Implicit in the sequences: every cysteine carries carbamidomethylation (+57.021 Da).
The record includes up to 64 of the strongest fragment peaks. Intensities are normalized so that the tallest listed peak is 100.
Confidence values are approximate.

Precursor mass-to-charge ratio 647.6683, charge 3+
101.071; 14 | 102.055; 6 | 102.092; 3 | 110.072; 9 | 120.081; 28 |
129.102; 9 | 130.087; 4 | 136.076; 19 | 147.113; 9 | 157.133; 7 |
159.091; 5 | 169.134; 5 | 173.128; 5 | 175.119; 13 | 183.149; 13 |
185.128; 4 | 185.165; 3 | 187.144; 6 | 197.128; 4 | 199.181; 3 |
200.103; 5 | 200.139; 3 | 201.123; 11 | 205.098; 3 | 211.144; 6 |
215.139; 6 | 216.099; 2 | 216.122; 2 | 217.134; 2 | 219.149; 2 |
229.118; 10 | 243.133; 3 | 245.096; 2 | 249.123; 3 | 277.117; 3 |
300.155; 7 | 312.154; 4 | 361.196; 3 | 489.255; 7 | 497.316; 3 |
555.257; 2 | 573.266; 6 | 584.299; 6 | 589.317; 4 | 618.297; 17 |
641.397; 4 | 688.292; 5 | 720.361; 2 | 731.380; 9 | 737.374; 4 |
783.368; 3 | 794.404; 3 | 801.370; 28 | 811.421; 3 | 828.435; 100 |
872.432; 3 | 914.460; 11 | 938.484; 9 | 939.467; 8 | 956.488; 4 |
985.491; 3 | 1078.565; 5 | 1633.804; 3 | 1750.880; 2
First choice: IPM(ox)NTLDLAQPIEQWR
Chance of being right: 99%
Not ruled out: n/a
Modified residues: oxidation on M3
Chemical formula: C86H137N23O26S
Theoretical neutral mass: 1939.9826 Da
Bond coverage: 11 of 15
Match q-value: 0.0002
Source protein: Synaptotagmin-2 isoform X1 (syt2a, A0AC58INT1)
Position in protein: 251-266
Organism: Danio rerio
Observed mass: 1939.983 Da
Residues whose order the peaks leave open: I1-P2, M3-T5, L6-D7
Annotated peaks: 101.07 Q immonium, 102.06 E immonium, 157.13 int. LA-CO, 159.09 W immonium, 175.12 y1, 183.15 a2, 185.13 int. LA, 187.14 int. TL-CO, 197.13 int. TL-H2O, 200.10 int. AQ, 201.12 int. LD-CO, 211.14 b2, 215.14 int. TL, 216.10 int. NT, 229.12 int. LD, 243.13 int. IE, 245.10 int. PM(ox), 300.16 int. DLA, 361.20 y2, 489.26 y3, 555.26 b5-H2O, 573.27 b5, 618.30 y4, 688.29 int. PM(ox)NTLD, 731.38 y5, 737.37 b7-CH4SO, 783.37 b7-H2O, 801.37 b7, 828.44 y6, 914.46 b8, 938.48 y7-H2O, 939.47 y7-NH3, 956.49 y7, 985.49 b9

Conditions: The sample was prepared from Danio rerio. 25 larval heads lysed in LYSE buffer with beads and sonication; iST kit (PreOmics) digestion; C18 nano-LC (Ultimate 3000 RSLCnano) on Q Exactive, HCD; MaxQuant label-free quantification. Experimental condition: material: larval heads. Protein cleavage by trypsin. Instrument of acquisition: Q Exactive. Fragment peaks have been charge-reduced to 1+ wherever their charge could be determined.